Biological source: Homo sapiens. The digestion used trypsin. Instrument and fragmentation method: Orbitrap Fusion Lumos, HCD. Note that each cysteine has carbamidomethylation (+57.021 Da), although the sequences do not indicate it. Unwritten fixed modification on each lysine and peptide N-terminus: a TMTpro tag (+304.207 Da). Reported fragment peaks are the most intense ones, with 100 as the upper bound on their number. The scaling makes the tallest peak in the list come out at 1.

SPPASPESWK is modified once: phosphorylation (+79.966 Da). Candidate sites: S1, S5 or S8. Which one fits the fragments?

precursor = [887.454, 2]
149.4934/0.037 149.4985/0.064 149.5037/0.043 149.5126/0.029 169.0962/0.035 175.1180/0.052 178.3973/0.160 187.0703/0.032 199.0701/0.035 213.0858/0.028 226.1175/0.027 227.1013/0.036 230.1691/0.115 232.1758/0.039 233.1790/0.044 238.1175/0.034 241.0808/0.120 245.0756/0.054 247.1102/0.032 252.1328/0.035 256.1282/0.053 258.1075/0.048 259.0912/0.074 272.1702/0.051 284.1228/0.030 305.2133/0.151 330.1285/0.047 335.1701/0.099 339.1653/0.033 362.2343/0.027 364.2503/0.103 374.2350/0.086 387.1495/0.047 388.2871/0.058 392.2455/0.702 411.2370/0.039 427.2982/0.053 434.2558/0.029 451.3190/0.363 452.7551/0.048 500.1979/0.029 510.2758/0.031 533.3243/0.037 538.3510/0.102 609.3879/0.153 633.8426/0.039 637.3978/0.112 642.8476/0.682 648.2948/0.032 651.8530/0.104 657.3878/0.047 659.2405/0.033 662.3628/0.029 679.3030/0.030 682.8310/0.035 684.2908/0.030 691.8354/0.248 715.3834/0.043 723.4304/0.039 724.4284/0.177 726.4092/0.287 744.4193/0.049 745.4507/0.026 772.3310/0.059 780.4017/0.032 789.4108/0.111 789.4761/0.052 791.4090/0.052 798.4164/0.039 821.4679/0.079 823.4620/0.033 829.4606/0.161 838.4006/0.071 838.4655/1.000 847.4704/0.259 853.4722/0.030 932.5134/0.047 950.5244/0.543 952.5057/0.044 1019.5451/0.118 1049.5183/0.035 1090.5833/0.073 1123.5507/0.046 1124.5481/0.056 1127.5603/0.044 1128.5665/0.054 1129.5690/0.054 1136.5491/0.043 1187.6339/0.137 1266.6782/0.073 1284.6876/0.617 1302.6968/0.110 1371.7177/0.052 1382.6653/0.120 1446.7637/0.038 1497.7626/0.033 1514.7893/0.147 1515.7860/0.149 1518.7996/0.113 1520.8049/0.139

It sits on S5: SPPAS[+79.9663]PESWK. A modification at S5 accounts for y3 at 724.4284, y4 at 853.4722 and y5 at 950.5244, whereas one at S8 does not. On the basis of b1 at 392.2455, y9(2+) at 691.8354 and y9 at 1382.6653, the site that fits is S5, not S1.

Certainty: 99%
What each peak is: 169.0962 PA internal | 227.1013 PE internal | 305.2133 tag ion | 364.2503 a1 | 392.2455 b1 | 451.3190 y1 | 510.2758 y6-H3PO4(2+) | 637.3978 y2 | 642.8476 y9-H3PO4(2+) | 657.3878 b4 | 659.2405 PPAS[+79.9663]PE internal | 682.8310 y9-H2O(2+) | 691.8354 y9(2+) | 724.4284 y3 | 726.4092 b5-H3PO4 | 823.4620 b6-H3PO4 | 838.4655 precursor-H3PO4(2+) | 853.4722 y4 | 932.5134 y5-H2O | 950.5244 y5 | 952.5057 b7-H3PO4 | 1019.5451 y6-H3PO4 | 1090.5833 y7-H3PO4 | 1187.6339 y8-H3PO4 | 1284.6876 y9-H3PO4 | 1382.6653 y9